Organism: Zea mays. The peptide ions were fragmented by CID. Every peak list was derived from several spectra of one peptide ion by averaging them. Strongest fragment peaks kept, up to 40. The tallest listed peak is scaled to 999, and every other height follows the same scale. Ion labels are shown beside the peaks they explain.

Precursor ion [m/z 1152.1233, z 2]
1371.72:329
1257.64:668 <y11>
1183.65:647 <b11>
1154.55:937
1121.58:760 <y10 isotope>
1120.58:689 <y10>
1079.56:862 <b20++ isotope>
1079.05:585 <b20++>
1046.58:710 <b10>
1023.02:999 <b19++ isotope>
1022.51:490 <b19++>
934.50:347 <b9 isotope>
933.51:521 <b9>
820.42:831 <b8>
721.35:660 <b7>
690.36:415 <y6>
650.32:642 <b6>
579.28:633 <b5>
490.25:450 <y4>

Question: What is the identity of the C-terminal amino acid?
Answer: Lysine [K].

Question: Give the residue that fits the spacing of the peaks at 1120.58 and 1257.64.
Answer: With a residue mass of 137.06, histidine (H) matches the gap of 137.06.

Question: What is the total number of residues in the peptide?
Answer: Peptide length = 21 residues.

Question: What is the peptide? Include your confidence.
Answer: AHEIQAAVLLHPSFVTVDDIK
P(correct): 99%

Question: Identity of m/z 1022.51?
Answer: Assignment for m/z 1022.51: b19++, i.e. the first 19 residues (AHEIQAAVLLHPSFVTVDD), charge 2+.

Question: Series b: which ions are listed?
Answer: b5, b6, b7, b8, b9, b10, b11, b19 and b20.